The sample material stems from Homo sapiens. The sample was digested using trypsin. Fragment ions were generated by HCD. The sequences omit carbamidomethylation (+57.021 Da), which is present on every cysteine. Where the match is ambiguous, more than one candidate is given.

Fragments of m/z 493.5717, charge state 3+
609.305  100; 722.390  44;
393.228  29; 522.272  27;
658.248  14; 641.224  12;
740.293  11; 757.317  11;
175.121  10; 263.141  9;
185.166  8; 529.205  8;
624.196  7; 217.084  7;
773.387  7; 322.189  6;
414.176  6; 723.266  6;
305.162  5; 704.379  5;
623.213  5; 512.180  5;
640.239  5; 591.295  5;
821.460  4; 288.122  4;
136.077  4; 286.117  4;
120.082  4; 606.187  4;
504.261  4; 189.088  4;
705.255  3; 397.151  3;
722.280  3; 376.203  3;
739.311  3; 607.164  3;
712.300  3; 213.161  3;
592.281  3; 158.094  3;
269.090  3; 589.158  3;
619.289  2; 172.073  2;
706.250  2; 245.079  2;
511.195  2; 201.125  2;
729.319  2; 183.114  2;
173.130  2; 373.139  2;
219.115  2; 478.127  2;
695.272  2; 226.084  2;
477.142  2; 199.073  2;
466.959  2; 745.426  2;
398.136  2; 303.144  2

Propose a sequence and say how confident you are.
NGNQDEVLSEAFR
Conf.: 99%

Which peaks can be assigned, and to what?
175.121 y1, 322.189 y2, 393.228 y3, 522.272 y4, 609.305 y5, 722.390 y6, 821.460 y7, 172.073 b2, 286.117 b3, 414.176 b4, 529.205 b5, 658.248 b6, 757.317 b7, 158.094 y1-NH3, 305.162 y2-NH3, 376.203 y3-NH3, 504.261 y4-H2O, 591.295 y5-H2O, 592.281 y5-NH3, 704.379 y6-H2O, 269.090 b3-NH3, 397.151 b4-NH3, 511.195 b5-H2O, 512.180 b5-NH3, 640.239 b6-H2O, 641.224 b6-NH3, 739.311 b7-H2O, 740.293 b7-NH3, 729.319 a7, 173.130 internal LS-CO, 183.114 internal LS-H2O, 185.166 internal VL-CO, 189.088 internal SE-CO, 199.073 internal SE-H2O, 201.125 internal LS, 213.161 internal VL, 217.084 internal SE, 219.115 internal AF, 245.079 internal DE, 288.122 internal SEA, 373.139 internal QDE, 120.082 immonium F

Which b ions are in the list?
b2, b3, b4, b5, b6 and b7.

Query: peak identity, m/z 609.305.
m/z 609.305 is identified as y5, representing the last 5 residues (SEAFR), charge 1+.

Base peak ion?
It is y5 at m/z 609.305: the last 5 residues (SEAFR), charge 1+.

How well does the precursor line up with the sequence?
Against the calculated m/z of 493.5672, the error is +9.1 ppm.